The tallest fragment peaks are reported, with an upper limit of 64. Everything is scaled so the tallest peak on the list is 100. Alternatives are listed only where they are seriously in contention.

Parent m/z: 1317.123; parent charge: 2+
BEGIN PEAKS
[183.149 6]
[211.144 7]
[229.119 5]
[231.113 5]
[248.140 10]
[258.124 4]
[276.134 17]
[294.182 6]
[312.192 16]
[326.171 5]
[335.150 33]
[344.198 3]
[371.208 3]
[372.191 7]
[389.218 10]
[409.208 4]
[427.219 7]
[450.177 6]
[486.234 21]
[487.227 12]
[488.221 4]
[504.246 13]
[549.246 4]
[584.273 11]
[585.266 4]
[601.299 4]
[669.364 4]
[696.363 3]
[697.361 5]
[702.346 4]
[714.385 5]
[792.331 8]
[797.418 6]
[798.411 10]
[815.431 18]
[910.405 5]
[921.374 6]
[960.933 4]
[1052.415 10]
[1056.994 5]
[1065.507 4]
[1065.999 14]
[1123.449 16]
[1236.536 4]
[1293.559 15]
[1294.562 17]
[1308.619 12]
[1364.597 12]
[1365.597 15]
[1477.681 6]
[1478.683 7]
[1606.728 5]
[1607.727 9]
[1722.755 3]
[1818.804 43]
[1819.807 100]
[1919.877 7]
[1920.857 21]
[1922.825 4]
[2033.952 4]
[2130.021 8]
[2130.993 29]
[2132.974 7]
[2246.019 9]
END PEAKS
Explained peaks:
m/z 335.150: y(2)+ +C(+57.02)R
m/z 450.177: y(3)+ +D
m/z 549.246: y(4)+ +V
m/z 792.331: y(6)+ +NE
m/z 921.374: y(7)+ +E
m/z 1052.415: y(8)+ +M
m/z 1123.449: y(9)+ +A
m/z 1236.536: y(10)+ +L
m/z 1293.559: y(11)+ +G
m/z 1364.597: y(12)+ +A
m/z 1477.681: y(13)+ +L
m/z 1606.728: y(14)+ +E
m/z 1818.804: y(16)+ +PD
m/z 1065.507: y(19)++ +PLT
m/z 276.134: b(2)+ +QF
m/z 389.218: b(3)+ +I
m/z 504.246: b(4)+ +D
m/z 601.299: b(5)+ +P
m/z 714.385: b(6)+ +L
m/z 815.431: b(7)+ +T
m/z 1056.994: y(19)-NH3++
m/z 258.124: b(2)-H2O+
m/z 371.208: b(3)-H2O+
m/z 372.191: b(3)-NH3+
m/z 486.234: b(4)-H2O+
m/z 584.273: b(5)-NH3+
m/z 697.361: b(6)-NH3+
m/z 797.418: b(7)-H2O+
m/z 798.411: b(7)-NH3+
m/z 248.140: a(2)+
m/z 183.149: internal PL-CO
m/z 211.144: internal PL
m/z 229.119: internal ID
m/z 294.182: internal PLT-H2O
m/z 312.192: internal PLT
m/z 326.171: internal IDP
m/z 427.219: internal DPLT
m/z 585.266: b(5)-NH3+ 13C
m/z 1294.562: y(11)+ 13C
m/z 1365.597: y(12)+ 13C
m/z 1478.683: y(13)+ 13C
m/z 1607.727: y(14)+ 13C
Proposed peptide: QFIDPLTPDELAGLAMENEVDC(+57.02)R - 99%
Formula: C112H177N29O40S2
Theoretical neutral mass: 2632.2149 Da
Backbone bonds with an ion: 18 of 22
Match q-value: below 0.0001
Protein: Cupin domain-containing protein (GPY51_01420, A0A6L9JIW4)
Location: 30-52
Organism: Photorhabdus laumondii
Order not fixed by the main ion series: Q1-F2, P8-D9, N18-E19, C22-R23

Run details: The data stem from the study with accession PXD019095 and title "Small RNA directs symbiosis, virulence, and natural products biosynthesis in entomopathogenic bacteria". Sample species: Photorhabdus laumondii. Cleavage enzyme: trypsin. Data were collected on Q Exactive.